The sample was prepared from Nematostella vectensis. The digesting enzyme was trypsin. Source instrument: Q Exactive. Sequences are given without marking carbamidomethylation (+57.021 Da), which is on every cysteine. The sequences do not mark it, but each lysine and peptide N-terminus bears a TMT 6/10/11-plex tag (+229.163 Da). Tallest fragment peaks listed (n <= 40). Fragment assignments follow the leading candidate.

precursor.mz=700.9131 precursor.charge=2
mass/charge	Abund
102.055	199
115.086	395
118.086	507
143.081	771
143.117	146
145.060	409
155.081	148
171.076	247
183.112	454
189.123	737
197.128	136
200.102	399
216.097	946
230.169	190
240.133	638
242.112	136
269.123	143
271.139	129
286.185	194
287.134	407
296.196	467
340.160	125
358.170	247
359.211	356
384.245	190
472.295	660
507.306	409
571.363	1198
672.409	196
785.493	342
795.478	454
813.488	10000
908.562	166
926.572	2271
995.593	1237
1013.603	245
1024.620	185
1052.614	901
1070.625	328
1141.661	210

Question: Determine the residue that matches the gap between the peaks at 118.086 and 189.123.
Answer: A residue mass of 71.037, that of alanine (A), matches the observed gap of 71.037.

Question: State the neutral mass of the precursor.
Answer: It is 1399.812 Da, since (m/z − 1.00728) × 2 gives that value.

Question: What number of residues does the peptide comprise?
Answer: Number of residues: 12.

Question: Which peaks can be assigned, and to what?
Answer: y1 = 118.086; y2 = 189.123; b1 = 359.211; b2 = 472.295; b3 = 571.363; b5 = 813.488; b6 = 926.572; b7 = 1013.603; b8 = 1070.625; b9 = 1141.661; b5-18 = 795.478; b6-18 = 908.562; b7-18 = 995.593; b8-18 = 1052.614; a5 = 785.493; internal AA-28 = 115.086; internal AA = 143.081; internal SG = 145.060; internal GAA = 200.102; internal SGA = 216.097; internal GAAA = 271.139; internal SGAA = 287.134; imm(E) = 102.055; cleaved tag = 230.169

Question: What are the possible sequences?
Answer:
1. ELVEIISGAAAV: 99%